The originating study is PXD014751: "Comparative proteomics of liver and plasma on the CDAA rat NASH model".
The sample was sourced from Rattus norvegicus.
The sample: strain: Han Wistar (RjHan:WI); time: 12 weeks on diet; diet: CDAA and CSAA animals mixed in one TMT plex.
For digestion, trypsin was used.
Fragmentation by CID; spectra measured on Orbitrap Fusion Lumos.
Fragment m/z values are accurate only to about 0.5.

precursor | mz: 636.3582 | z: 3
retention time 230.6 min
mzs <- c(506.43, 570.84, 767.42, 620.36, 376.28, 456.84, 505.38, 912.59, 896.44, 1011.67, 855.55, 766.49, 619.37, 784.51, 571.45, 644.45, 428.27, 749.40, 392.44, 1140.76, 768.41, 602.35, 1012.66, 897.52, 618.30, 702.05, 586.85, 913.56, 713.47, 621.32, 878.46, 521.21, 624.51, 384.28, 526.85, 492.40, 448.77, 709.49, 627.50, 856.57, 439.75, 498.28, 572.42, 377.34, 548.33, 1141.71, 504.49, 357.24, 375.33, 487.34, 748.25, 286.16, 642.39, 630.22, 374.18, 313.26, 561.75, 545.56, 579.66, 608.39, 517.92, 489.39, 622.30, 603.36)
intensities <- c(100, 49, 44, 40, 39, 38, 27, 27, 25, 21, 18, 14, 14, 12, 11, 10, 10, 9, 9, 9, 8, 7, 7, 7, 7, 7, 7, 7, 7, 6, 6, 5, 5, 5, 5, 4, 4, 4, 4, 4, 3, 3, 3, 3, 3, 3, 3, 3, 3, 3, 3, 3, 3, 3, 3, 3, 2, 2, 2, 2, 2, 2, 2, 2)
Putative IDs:
1. (tmt)-WLLAAAGVEFDEK(tmt) (confidence 0.99)
Chemical formula: C84[13C]8H141N17[15N]2O24
Precursor mass error: -4.1 ppm
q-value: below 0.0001
Observed mass: 1906.053 Da
Assigned peaks:
* 376.28 = y1
* 377.34 = y1 isotope
* 428.27 = b6 2+
* 456.84 = b7 2+
* 487.34 = y2-H2O
* 498.28 = y6 2+
* 505.38 = y2
* 506.43 = b8 2+
* 526.85 = y7 2+
* 570.84 = b9 2+
* 602.35 = y3-H2O
* 620.36 = y3
* 621.32 = y3 isotope
* 642.39 = b3
* 644.45 = b10 2+
* 702.05 = b11 2+
* 713.47 = b4
* 749.40 = y4-H2O
* 766.49 = b5-H2O or b12 2+
* 767.42 = y4
* 768.41 = y4 isotope
* 784.51 = b5
* 855.55 = b6
* 856.57 = b6 isotope
* 878.46 = y5-H2O
* 896.44 = y5
* 897.52 = y5 isotope
* 912.59 = b7
* 913.56 = b7 isotope
* 1011.67 = b8
* 1012.66 = b8 isotope
* 1140.76 = b9
* 1141.71 = b9 isotope